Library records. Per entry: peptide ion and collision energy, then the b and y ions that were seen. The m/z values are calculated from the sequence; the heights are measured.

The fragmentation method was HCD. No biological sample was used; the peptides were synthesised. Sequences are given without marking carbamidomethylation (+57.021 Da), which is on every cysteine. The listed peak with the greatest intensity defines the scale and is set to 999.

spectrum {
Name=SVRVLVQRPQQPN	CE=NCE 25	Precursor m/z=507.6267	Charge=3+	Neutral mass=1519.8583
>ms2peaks
646.383|999 (b11++)
230.114|420 (y2)
582.354|190 (b10++)
469.798|90 (b8++)
555.361|40 (b5)
133.061|20 (y1)
327.719|20 (b6++)
654.430|20 (b6)
278.184|10 (b5++)
}

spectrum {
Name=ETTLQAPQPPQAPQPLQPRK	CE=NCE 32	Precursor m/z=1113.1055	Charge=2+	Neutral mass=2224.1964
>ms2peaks
1356.775|999 (y12)
678.891|957 (y12++)
1581.886|638 (y14)
963.573|468 (y8)
644.325|425 (b6)
400.267|404 (y3)
791.447|361 (y14++)
738.462|298 (y6)
826.965|276 (y15++)
332.145|170 (b3)
1259.722|149 (y11)
445.229|128 (b4)
573.288|128 (b5)
1034.611|128 (y9)
528.325|106 (y4)
869.436|106 (b8)
1652.923|85 (y15)
890.995|42 (y16++)
966.489|42 (b9)
1262.638|42 (b12)
231.098|21 (b2)
947.536|21 (y17++)
}

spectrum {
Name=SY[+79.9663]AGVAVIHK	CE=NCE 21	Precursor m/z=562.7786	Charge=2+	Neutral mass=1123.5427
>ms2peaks
794.488|999 (y8)
567.361|859 (y5)
331.069|799 (b2)
723.451|500 (y7)
397.256|450 (y3)
558.196|440 (b5)
402.106|380 (b3)
284.172|250 (y2)
978.444|230 (b9)
147.113|220 (y1)
728.302|220 (b7)
496.324|210 (y4)
629.233|150 (b6)
459.128|140 (b4)
519.263|140 (y9++)
666.430|120 (y6)
841.386|110 (b8)
489.726|60 (b9++)
397.748|30 (y8++)
}

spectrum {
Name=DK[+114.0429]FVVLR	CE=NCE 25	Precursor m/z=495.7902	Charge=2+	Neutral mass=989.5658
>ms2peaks
633.408|999 (y5)
486.340|340 (y4)
387.271|260 (y3)
438.277|250 (y6++)
358.172|240 (b2)
288.203|170 (y2)
175.119|150 (y1)
505.241|110 (b3)
604.309|90 (b4)
816.461|60 (b6)
703.377|50 (b5)
}

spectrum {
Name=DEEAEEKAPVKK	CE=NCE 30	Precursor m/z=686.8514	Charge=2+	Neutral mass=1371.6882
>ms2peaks
245.077|999 (b2)
374.119|829 (b3)
471.329|779 (y4)
902.374|709 (b8)
564.817|579 (y10++)
928.546|579 (y8)
147.113|559 (y1)
999.583|519 (y9)
629.338|500 (y11++)
275.208|480 (y2)
542.366|480 (y5)
1098.495|460 (b10)
445.157|410 (b4)
670.461|400 (y6)
799.504|390 (y7)
500.295|380 (y9++)
1128.626|290 (y10)
703.242|240 (b6)
574.199|200 (b5)
1226.590|200 (b11)
}

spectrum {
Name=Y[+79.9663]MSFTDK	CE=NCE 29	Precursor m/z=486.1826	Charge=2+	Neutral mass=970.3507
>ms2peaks
597.288|999 (y5)
363.187|240 (y3)
728.328|180 (y6)
262.140|160 (y2)
510.256|150 (y4)
375.077|100 (b2)
147.113|80 (y1)
462.109|60 (b3)
364.668|10 (y6++)
}

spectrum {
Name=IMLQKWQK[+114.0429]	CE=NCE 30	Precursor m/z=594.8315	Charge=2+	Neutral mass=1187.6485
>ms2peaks
944.531|999 (y6)
245.132|759 (b2)
261.156|519 (y1)
703.389|460 (y4)
831.447|420 (y5)
575.294|300 (y3)
1075.572|240 (y7)
472.769|210 (y6++)
538.289|180 (y7++)
928.507|170 (b7)
389.214|140 (y2)
800.449|90 (b6)
358.216|80 (b3)
486.274|60 (b4)
614.369|40 (b5)
416.227|30 (y5++)
}

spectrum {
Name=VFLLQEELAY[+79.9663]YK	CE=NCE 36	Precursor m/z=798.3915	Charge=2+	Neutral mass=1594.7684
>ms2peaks
247.144|999 (b2)
553.206|400 (y3)
624.243|330 (y4)
360.228|310 (b3)
737.327|220 (y5)
310.176|170 (y2)
1236.555|150 (y9)
995.412|140 (y7)
147.113|90 (y1)
866.370|80 (y6)
1349.639|50 (y10)
}

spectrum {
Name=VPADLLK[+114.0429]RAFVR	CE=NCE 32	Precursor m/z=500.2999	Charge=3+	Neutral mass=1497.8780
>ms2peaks
651.886|999 (y10++)
700.412|725 (y11++)
616.367|505 (y9++)
558.854|221 (y8++)
502.312|74 (y7++)
175.119|42 (y1)
268.166|42 (b3)
197.128|32 (b2)
445.770|21 (y6++)
421.256|11 (y3)
492.293|11 (y4)
}